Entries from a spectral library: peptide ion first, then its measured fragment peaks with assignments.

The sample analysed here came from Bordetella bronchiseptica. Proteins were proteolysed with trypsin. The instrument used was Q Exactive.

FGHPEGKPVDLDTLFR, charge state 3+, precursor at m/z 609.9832
110.072 [1000] "imm H"
129.102 [413]
1075.576 [300] "y(9)"
120.081 [291] "imm F"
342.156 [291] "b(3)"
175.119 [290] "y(1)"
102.055 [283] "imm E"
616.387 [266]
801.508 [222]
729.468 [201]
800.508 [200]
930.545 [193]
879.454 [189] "y(7)"
536.318 [179] "y(4)"
169.133 [177]
227.102 [177]
615.380 [169]
159.076 [167]
186.123 [165]
412.219 [147] "internal PEGK"
764.429 [140] "y(6)"
270.108 [128]
141.065 [127]
199.108 [124]
284.125 [115] "internal PEG"
651.347 [110] "y(5)"
517.316 [108]
324.145 [105] "b(3)-18"
157.133 [101]
185.128 [96]
322.186 [95] "y(2)"
199.180 [92]
929.542 [84]
197.128 [81]
217.082 [81]
131.081 [80]
199.071 [77]
136.076 [75]
312.155 [73] "internal PVD"
753.363 [72] "b(7)"
516.313 [69]
387.270 [68]
301.186 [67]
1059.586 [66]
158.092 [64] "y(1)-17"
799.499 [63]
288.203 [62]
241.082 [60]
189.086 [59]
271.175 [56]
201.123 [56]
101.071 [55]
115.087 [54]
187.144 [53]
978.520 [53] "y(8)"
201.087 [51]
229.118 [50]
728.463 [50]
195.088 [49]
215.138 [49]
104.376 [49]
213.086 [48]
298.164 [47]
113.071 [47]
346.122 [46]
207.112 [45]
312.119 [45]
185.164 [44]
167.093 [44]
259.092 [43]
314.162 [43] "a(3)"
625.269 [41] "b(6)"
993.455 [41]
104.382 [39]
235.118 [39]
417.162 [39]
171.076 [39]
147.113 [38]
330.128 [38]
213.159 [37]
489.201 [36]
141.102 [36]
417.531 [35]
231.094 [35]
1060.609 [34]
159.089 [34]
183.149 [34]
116.071 [34]
677.364 [34]
288.118 [32]
138.066 [32]
399.147 [32]
284.153 [32]
204.134 [31]
1574.023 [31]
540.259 [31]
297.156 [31]
227.175 [30]
130.050 [29]
410.166 [29]
Estimated confidence: very strong

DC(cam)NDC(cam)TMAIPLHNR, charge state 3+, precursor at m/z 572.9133
300.156 [1000]
636.358 [455] "y(5)"
185.129 [280]
157.134 [222]
133.061 [202]
229.118 [200]
371.193 [196]
175.119 [192] "y(1)"
201.124 [176]
110.072 [173] "imm H"
931.481 [162]
129.103 [131]
187.144 [130]
159.113 [121]
703.375 [118]
385.245 [109]
120.081 [106]
1032.539 [103]
413.238 [101]
588.352 [95]
142.123 [89]
136.076 [87]
859.440 [84]
187.072 [82]
161.092 [81]
215.140 [79]
816.457 [75]
330.167 [71]
159.077 [70]
514.276 [69]
426.221 [69] "y(3)"
276.065 [64] "b(2)"
147.113 [63]
312.157 [63]
183.149 [62]
104.053 [61] "imm M"
820.478 [58] "y(7)"
554.318 [56]
211.145 [54]
326.171 [51]
274.186 [49]
487.300 [48]
217.082 [47]
542.339 [46]
749.441 [43] "y(6)"
539.306 [41] "y(4)"
484.279 [40]
185.165 [40]
101.071 [40]
197.128 [39]
342.202 [39]
158.093 [39] "y(1)-17"
661.338 [39]
133.043 [38] "imm C(cam)"
102.055 [37]
318.682 [37] "y(5)(2+)"
143.118 [37]
141.066 [36]
199.108 [36]
456.280 [34]
171.113 [34]
130.087 [33]
256.166 [32]
181.098 [32]
619.333 [31] "y(5)-17"
187.107 [31]
143.082 [29]
390.107 [28] "b(3)"
171.076 [28]
183.113 [27]
441.232 [27]
246.182 [27]
230.079 [27]
205.100 [27] "y(3)-17(2+)"
282.146 [26]
141.103 [25]
439.258 [25]
374.216 [24]
115.087 [24]
115.051 [24]
202.082 [24]
409.194 [24] "y(3)-17"
116.071 [23]
207.113 [22]
248.072 [22] "a(2)"
240.135 [22]
246.157 [22]
565.274 [22]
114.092 [22]
252.108 [22]
304.132 [21]
762.389 [20]
702.371 [20]
505.135 [20] "b(4)"
638.354 [19]
438.273 [19]
169.134 [19]
112.087 [19] "imm R-17"
272.133 [19] "y(2)-17"
173.129 [19]
Estimated confidence: very strong